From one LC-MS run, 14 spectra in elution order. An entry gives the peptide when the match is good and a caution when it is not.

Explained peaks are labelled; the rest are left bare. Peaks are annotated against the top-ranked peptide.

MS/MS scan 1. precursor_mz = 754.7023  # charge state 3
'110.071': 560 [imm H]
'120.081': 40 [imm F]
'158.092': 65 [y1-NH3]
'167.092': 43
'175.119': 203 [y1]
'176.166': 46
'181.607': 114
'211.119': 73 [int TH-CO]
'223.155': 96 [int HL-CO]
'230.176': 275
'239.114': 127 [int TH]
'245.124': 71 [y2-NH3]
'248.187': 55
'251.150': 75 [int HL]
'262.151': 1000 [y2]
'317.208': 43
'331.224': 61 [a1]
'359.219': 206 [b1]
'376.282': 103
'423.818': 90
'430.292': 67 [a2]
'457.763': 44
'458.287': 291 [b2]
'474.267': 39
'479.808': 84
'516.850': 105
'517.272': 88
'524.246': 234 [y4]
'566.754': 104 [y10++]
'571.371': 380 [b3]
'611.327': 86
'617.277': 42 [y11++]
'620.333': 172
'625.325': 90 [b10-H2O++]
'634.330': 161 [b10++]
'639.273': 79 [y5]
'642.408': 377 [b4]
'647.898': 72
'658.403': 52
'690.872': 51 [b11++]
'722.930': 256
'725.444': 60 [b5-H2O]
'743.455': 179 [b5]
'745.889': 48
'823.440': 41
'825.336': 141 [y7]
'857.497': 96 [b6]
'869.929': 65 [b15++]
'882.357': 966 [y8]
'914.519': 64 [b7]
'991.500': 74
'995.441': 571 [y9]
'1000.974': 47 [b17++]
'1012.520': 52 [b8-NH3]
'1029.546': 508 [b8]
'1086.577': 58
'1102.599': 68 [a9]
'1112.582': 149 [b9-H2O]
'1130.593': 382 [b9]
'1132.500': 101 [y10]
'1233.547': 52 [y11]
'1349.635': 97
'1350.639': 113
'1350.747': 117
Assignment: [TMT6plex]-EVLATNGDTHLGGEDFDSR
Match confidence: 0.99
Share of listed intensity explained: 77%
Specificity: one end was not made by the enzyme
Order not fixed by the main ion series: G13-E14, F16-D17

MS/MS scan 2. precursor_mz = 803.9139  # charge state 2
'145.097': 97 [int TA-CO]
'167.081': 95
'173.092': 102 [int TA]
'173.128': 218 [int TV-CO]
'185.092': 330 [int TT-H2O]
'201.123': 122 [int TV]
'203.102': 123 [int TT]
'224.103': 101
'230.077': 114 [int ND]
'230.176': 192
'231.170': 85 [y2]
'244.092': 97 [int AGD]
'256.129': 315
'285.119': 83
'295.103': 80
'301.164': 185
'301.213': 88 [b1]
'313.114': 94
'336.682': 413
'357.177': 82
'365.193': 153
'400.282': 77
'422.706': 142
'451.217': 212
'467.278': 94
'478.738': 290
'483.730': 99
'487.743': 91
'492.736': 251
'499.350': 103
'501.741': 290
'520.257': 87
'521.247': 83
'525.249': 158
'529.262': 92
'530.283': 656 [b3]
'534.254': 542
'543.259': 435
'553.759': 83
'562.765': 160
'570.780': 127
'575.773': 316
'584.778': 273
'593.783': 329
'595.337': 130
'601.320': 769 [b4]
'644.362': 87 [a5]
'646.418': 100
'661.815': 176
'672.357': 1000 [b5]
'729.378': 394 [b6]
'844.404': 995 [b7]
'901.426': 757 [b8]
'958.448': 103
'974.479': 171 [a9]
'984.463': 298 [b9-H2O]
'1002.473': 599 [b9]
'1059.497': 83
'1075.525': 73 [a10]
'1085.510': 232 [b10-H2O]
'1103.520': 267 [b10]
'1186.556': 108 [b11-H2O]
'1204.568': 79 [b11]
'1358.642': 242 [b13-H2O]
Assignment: [TMT6plex]-ANDAAGDGTTTATVL
Match confidence: 0.99
Share of listed intensity explained: 55%
Specificity: one end was not made by the enzyme
Order not fixed by the main ion series: N2-D3, A12-T13, V14-L15

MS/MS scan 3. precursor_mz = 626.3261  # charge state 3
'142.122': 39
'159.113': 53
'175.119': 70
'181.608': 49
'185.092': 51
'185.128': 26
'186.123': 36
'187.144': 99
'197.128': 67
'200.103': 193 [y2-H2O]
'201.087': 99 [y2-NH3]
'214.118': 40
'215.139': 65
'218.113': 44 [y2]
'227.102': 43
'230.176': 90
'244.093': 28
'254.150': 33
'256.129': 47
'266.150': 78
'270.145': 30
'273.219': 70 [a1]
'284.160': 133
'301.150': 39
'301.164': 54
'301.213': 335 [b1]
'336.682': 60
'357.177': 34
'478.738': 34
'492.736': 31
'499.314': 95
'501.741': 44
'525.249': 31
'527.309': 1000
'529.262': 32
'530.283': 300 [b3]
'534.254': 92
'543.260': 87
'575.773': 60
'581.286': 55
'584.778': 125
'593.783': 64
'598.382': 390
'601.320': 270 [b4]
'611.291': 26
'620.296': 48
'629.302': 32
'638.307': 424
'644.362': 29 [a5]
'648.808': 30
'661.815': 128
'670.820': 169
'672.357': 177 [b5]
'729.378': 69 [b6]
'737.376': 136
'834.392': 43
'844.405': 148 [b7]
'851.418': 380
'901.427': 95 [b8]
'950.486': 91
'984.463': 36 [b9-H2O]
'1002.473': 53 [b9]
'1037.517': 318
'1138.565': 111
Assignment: [TMT6plex]-ANDAAGDGTTTATVLAQA
Match confidence: 0.90
Share of listed intensity explained: 26%
Specificity: one end was not made by the enzyme
Order not fixed by the main ion series: N2-D3, T10-A16, Q17-A18

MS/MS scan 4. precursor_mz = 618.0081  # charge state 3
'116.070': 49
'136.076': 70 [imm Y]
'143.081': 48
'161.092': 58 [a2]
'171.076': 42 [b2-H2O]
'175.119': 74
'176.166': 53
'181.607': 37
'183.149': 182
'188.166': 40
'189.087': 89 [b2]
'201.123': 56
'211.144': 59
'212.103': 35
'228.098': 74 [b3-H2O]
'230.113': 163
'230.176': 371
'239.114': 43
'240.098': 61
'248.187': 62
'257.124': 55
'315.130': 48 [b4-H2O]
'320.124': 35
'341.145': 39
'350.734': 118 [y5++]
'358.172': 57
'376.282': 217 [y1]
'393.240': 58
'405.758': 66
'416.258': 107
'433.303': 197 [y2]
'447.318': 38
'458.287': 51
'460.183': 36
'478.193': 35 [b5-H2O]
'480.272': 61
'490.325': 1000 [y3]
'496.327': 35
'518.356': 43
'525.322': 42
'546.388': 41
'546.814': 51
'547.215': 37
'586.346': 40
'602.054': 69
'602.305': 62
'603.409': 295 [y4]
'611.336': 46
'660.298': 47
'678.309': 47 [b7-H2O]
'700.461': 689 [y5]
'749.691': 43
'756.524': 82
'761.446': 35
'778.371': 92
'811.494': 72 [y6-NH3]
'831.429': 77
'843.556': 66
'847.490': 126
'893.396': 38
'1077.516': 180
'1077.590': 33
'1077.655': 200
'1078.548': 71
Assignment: STGSYSLVTQQPLGGK[TMT6plex]
Match confidence: 0.90
Share of listed intensity explained: 47%
Order not fixed by the main ion series: S1-T2, G3-Q11

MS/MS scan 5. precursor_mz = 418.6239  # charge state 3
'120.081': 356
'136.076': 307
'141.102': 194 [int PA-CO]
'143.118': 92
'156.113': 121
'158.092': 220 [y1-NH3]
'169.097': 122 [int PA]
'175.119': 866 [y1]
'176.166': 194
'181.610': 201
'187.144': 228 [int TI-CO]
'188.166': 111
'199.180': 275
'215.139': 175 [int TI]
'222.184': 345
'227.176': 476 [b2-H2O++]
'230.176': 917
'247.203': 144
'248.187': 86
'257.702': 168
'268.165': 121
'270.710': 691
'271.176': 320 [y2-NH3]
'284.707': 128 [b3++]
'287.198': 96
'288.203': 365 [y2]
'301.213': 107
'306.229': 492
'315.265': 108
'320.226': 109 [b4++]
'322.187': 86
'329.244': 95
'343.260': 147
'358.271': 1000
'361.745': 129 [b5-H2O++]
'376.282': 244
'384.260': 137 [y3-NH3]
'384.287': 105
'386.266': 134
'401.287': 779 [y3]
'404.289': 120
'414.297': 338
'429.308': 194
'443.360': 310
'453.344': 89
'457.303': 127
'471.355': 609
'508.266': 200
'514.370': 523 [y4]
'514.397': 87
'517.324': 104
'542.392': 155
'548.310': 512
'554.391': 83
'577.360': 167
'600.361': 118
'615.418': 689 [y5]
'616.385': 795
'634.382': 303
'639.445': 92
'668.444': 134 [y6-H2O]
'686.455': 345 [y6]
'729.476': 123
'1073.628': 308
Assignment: [TMT6plex]-KLPATIILR
Match confidence: 0.70
Could also be: K[TMT6plex]LPATIILR, probability 0.25
Same sequence; the site is what is uncertain.

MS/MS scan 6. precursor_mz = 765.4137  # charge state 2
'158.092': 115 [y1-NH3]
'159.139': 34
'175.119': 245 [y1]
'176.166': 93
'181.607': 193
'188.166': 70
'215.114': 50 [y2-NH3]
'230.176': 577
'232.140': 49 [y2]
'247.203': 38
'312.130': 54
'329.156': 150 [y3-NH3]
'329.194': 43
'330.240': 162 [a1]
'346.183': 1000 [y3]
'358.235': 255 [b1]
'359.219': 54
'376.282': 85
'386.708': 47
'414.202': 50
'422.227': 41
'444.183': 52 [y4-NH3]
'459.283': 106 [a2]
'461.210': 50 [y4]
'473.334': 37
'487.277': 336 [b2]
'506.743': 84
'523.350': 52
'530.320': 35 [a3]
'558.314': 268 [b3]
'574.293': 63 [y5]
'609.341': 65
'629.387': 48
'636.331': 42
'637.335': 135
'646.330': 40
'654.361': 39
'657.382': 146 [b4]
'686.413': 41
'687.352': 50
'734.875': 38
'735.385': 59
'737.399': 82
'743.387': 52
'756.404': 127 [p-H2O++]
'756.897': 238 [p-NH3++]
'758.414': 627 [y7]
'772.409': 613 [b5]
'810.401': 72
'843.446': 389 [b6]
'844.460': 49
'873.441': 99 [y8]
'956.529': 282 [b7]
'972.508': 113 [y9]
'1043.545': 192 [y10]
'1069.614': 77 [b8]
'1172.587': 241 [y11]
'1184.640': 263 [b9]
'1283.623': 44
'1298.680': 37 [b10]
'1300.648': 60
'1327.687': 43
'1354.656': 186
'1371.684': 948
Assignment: [TMT6plex]-QEAVDALLDNGR
Match confidence: 0.99
Share of listed intensity explained: 64%
Specificity: one end was not made by the enzyme
Order not fixed by the main ion series: none

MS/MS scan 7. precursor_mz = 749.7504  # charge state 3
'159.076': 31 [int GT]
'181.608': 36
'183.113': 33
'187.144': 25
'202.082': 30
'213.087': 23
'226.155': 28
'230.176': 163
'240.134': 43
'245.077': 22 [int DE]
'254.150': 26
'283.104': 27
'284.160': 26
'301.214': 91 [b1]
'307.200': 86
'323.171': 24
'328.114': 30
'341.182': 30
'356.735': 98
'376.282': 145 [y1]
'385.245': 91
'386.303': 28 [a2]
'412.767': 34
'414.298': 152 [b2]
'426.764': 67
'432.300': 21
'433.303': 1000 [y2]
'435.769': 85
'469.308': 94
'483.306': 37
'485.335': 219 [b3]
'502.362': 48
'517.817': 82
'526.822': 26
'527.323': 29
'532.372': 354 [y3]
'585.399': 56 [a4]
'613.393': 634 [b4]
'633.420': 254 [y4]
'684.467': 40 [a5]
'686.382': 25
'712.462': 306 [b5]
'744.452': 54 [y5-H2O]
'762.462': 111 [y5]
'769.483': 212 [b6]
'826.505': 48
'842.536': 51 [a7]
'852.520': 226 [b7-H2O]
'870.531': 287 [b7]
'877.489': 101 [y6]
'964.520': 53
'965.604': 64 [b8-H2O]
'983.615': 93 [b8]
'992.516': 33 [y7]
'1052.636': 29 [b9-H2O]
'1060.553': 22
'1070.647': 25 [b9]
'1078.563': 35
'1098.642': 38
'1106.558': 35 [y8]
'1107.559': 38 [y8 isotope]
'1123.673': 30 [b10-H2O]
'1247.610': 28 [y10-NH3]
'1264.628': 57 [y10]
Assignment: [TMT6plex]-AIAQVGTISANS[Formyl]DETVGK[TMT6plex]
Match confidence: 0.80
Could also be: [TMT6plex]-AIAQVGTIS[Formyl]ANSDETVGK[TMT6plex], probability 0.05
Same sequence; the site is what is uncertain.

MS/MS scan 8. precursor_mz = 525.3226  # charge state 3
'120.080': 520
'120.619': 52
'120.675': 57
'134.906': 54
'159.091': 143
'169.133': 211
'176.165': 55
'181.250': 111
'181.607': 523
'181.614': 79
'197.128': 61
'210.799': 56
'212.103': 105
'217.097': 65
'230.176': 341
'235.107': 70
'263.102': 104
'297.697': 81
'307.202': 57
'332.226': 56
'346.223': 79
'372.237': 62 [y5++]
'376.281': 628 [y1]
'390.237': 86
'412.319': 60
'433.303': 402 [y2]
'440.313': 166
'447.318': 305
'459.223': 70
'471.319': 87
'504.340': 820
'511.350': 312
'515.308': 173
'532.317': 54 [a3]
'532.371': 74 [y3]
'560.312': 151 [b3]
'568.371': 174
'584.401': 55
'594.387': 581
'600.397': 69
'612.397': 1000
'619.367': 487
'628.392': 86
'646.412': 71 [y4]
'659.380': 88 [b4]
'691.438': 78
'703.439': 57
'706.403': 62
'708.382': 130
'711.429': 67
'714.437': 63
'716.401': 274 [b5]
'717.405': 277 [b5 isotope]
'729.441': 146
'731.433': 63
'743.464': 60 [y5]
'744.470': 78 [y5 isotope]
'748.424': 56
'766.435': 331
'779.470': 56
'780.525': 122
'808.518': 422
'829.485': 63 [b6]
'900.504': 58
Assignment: [TMT6plex]-C[Carbamidomethyl]GIVGLPNVGK[TMT6plex] picked at isotope +2
Match confidence: 0.99
Share of listed intensity explained: 20%
Order not fixed by the main ion series: C1-I3

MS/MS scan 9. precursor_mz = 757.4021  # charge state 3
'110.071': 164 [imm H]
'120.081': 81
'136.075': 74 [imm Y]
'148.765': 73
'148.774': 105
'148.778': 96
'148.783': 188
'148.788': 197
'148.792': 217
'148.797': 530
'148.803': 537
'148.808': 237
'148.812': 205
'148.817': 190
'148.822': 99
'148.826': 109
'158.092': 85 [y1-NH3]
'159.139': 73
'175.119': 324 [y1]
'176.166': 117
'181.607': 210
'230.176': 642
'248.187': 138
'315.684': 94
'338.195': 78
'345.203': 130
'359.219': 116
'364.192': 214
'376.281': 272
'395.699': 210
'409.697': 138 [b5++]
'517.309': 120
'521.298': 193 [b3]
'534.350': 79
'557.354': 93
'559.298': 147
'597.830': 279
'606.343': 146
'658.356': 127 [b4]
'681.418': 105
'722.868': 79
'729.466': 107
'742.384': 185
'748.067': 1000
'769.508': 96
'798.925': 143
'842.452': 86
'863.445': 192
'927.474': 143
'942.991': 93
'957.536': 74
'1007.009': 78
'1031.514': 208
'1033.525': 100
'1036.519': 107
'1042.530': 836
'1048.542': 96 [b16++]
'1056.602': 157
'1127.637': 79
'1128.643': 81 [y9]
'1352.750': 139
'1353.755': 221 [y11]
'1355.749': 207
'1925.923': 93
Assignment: [TMT6plex]-AGYHC[Carbamidomethyl]VPQEEIN[Deamidated]QILLR
Match confidence: 0.15
Could also be: [TMT6plex]-AGYHC[Carbamidomethyl]VPQEEINQ[Deamidated]ILLR, probability 0.15; [TMT6plex]-AGYHC[Carbamidomethyl]VPQ[Deamidated]EEINQILLR, probability 0.15
Same sequence; the site is what is uncertain.

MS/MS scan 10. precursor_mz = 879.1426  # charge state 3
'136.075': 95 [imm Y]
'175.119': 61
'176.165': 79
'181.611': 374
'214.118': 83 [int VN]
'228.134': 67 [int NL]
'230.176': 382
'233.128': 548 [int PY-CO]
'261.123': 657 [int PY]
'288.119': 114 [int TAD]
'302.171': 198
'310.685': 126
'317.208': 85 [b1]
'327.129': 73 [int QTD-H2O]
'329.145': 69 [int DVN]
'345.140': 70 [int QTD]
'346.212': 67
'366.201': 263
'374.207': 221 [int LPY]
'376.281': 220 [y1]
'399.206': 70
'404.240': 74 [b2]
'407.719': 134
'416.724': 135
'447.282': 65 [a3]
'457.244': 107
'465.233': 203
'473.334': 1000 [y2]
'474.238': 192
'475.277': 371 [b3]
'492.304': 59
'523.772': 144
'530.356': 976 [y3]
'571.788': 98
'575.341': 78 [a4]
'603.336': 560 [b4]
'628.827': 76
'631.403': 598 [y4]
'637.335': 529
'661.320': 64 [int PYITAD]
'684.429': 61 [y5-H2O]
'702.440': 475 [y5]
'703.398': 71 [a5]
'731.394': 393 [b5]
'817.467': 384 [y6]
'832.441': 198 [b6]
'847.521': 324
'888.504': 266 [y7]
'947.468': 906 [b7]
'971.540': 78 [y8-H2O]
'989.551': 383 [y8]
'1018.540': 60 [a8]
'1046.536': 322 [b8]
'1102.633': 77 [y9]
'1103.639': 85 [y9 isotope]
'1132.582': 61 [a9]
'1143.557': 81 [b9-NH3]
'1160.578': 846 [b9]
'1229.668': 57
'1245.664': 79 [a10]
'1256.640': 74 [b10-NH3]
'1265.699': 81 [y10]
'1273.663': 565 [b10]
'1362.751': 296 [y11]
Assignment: [TMT6plex]-SSAQQTDVNLPYITADATGPK[TMT6plex]
Match confidence: 0.99
Share of listed intensity explained: 76%
Specificity: one end was not made by the enzyme
Order not fixed by the main ion series: none

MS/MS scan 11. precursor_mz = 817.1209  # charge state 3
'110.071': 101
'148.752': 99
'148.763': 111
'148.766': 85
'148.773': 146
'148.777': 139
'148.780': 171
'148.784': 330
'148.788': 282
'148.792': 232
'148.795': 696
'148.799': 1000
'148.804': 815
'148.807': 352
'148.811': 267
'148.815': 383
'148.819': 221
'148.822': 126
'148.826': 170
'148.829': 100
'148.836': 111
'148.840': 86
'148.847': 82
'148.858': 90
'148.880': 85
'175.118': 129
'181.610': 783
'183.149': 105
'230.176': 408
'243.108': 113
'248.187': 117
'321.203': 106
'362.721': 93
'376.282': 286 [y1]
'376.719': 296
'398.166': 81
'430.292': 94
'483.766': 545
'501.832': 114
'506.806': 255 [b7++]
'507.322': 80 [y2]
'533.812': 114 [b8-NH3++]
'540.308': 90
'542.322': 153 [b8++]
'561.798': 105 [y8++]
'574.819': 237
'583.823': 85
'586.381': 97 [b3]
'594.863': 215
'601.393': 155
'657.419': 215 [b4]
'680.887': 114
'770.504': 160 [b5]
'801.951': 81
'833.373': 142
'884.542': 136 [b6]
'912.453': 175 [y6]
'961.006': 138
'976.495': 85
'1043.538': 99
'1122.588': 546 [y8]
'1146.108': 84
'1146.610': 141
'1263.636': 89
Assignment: K[TMT6plex]DLALNQAMIPLGSC[Carbamidomethyl]TMK[TMT6plex]
Match confidence: 0.80
Could also be: [TMT6plex]-KDLALNQAMIPLGSC[Carbamidomethyl]TMK[TMT6plex], probability 0.15
Same sequence; the site is what is uncertain.

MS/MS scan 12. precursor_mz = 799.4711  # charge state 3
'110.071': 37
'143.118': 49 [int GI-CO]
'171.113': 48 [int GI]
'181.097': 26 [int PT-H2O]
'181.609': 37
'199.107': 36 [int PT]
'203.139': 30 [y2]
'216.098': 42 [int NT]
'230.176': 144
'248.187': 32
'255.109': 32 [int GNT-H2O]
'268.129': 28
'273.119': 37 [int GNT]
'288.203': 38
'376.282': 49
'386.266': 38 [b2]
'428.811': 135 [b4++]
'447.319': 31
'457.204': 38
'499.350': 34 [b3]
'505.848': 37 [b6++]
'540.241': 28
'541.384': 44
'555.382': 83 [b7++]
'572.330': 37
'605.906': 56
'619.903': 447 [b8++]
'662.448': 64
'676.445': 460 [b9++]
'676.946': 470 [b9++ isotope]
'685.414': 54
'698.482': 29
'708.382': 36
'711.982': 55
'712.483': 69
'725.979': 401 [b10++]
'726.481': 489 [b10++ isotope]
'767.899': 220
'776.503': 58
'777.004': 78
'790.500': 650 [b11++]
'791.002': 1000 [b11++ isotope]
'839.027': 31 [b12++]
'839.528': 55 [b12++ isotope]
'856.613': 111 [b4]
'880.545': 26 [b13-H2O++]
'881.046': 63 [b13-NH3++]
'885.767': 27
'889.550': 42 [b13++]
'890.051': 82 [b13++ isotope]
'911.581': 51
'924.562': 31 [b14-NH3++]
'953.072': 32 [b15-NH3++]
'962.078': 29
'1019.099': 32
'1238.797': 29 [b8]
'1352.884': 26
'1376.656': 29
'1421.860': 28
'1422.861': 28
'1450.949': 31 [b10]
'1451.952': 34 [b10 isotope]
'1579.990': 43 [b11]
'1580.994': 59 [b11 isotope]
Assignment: [TMT6plex]-GVLK[TMT6plex]PGVELVEPTSGNTGIA
Match confidence: 0.99
Share of listed intensity explained: 77%
Specificity: one end was not made by the enzyme
Order not fixed by the main ion series: G1-V2, P5-G6, S14-G18, I19-A20

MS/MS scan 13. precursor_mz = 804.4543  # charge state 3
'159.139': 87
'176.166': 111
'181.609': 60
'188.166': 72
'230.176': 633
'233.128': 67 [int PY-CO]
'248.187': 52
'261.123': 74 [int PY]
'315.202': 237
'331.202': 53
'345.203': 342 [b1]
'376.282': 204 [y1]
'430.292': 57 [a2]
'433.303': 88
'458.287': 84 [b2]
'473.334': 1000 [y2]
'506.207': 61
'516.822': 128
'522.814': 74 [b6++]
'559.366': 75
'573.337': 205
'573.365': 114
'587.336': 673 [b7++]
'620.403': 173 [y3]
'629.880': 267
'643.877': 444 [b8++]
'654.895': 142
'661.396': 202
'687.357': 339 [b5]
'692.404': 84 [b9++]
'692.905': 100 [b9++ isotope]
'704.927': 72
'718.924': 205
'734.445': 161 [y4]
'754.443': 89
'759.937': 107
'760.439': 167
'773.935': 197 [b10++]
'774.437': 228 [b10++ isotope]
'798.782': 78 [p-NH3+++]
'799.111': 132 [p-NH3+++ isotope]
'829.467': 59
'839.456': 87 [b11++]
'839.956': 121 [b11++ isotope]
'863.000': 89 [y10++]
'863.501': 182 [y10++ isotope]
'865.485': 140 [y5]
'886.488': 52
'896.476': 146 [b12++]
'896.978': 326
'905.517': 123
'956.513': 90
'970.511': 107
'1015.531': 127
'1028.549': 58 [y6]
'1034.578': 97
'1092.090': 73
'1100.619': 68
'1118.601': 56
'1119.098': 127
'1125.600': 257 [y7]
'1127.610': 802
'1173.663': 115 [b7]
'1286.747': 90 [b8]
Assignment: [TMT6plex]-DIGGDK[TMT6plex]ELPYMNFPK[TMT6plex]
Match confidence: 0.99
Share of listed intensity explained: 52%
Specificity: one end was not made by the enzyme
Order not fixed by the main ion series: G3-D5

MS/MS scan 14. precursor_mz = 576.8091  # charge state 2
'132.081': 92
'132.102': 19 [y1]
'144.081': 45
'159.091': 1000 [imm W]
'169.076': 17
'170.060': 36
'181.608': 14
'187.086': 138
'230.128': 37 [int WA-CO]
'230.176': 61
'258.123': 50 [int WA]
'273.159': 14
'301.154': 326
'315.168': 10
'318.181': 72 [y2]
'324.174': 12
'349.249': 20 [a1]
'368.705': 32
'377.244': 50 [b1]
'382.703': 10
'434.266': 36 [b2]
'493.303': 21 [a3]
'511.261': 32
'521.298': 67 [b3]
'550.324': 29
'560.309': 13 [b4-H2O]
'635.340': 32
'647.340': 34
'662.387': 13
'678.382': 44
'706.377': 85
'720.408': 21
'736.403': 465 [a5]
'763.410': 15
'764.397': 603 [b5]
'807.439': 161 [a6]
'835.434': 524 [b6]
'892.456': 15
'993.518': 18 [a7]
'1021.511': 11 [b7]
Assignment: [TMT6plex]-FGSGWAWL
Match confidence: 0.99
Share of listed intensity explained: 74%
Specificity: one end was not made by the enzyme
Order not fixed by the main ion series: G4-W5

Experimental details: Organism: Escherichia coli. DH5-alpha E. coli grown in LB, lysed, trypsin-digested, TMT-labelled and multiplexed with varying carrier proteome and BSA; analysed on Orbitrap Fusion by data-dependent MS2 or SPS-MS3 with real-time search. Sample conditions: strain: DH5-alpha; material: cell lysate digest; medium: LB broth. The peptides result from digestion with trypsin. Fragmentation: HCD; instrument: Orbitrap Fusion.